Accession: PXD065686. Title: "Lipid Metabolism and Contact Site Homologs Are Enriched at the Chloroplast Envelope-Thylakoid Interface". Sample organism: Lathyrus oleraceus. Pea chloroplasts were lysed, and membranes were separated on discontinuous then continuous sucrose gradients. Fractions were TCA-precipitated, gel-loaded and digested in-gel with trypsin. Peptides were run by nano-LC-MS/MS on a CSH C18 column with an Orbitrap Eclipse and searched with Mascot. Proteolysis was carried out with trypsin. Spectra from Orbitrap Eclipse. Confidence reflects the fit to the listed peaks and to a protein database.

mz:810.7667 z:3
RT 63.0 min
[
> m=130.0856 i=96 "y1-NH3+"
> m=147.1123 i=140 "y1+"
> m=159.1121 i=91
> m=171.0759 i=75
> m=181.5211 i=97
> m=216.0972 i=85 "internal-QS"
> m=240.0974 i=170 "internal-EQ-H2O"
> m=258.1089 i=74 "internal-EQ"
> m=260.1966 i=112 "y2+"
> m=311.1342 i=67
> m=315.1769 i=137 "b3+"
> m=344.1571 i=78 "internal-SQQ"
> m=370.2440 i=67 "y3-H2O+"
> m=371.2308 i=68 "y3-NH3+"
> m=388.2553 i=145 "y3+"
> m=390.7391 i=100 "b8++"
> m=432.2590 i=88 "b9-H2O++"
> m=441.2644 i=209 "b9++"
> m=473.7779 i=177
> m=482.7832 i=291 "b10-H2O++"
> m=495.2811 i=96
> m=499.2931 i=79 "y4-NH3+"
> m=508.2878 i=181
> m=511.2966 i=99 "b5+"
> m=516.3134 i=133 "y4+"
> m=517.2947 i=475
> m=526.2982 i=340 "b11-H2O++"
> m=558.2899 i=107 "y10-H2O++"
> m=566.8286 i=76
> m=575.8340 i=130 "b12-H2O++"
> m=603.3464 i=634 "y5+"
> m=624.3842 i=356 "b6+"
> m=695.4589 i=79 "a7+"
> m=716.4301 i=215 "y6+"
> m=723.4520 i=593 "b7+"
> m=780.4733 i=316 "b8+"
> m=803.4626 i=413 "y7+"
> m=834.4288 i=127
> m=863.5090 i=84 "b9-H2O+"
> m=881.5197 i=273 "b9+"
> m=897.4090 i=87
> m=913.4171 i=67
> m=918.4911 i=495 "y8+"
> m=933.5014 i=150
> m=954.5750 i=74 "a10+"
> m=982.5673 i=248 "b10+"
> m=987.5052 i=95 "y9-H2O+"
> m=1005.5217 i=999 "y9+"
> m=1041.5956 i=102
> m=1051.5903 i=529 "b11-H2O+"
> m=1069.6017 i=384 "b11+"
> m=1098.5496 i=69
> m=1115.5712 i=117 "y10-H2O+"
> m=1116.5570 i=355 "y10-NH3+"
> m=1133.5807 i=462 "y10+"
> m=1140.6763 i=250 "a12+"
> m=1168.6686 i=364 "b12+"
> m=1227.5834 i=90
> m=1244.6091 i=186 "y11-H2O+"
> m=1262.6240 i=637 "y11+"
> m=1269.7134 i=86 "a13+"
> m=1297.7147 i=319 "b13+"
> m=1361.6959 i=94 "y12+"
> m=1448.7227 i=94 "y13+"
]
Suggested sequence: TGRPVLVGTTSVEQSDSLSQQLK
P(correct): 0.99
Formula: C102H176N30O38 | Calculated monoisotopic mass: 2429.2762 Da | Error: +0.9 ppm | Matched intensity: 85% | Bond coverage: 19 of 22 | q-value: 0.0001 | Precursor neutral mass: 2429.278 Da | Order not shown by the fragments: T1-R3, P4-V5